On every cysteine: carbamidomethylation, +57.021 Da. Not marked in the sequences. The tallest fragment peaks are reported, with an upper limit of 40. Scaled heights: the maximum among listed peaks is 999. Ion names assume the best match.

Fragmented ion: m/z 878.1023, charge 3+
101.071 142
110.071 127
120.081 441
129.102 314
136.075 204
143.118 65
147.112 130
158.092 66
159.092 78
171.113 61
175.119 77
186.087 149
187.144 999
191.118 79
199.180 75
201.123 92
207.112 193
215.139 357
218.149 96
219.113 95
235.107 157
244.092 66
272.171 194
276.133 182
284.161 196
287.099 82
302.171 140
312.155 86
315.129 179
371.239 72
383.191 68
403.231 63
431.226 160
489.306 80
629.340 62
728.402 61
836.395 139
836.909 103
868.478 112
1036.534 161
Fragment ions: y1 +K = 147.112 | y2 +A = 218.149 | y5 +GTI = 489.306 | y8 +EHL = 868.478 | y16^2+ = 836.395 | b2 +TI = 215.139 | b3 +S = 302.171 | y1-H2O = 129.102 | y2-NH3 = 201.123 | b3-H2O = 284.161 | b4-H2O = 431.226 | a2 = 187.144 | int(GI-CO) = 143.118 | int(GI) = 171.113 | int(SF-CO) = 207.112 | int(SF) = 235.107 | int(NE) = 244.092 | int(DNG) = 287.099 | int(NEA) = 315.129 | imm(H) = 110.071 | imm(F) = 120.081
Possible sequences:
- TISFIDNGIGM[+15.9949]NEADAVEHLGTIAK 0.90
Chemical formula: C113H182N30O40S
Intensity explained: 67%
Bonds covered: 7 of 24
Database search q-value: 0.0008
Neutral mass: 2631.285 Da
Order taken from the database: T1-I2, F4-I9, G10-V17, E18-L20, G21-I23

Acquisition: enzyme=trypsin. What were the spectra measured on? Q Exactive. The peak lists were processed by MaxQuant, which moves fragments of known charge to their 1+ m/z.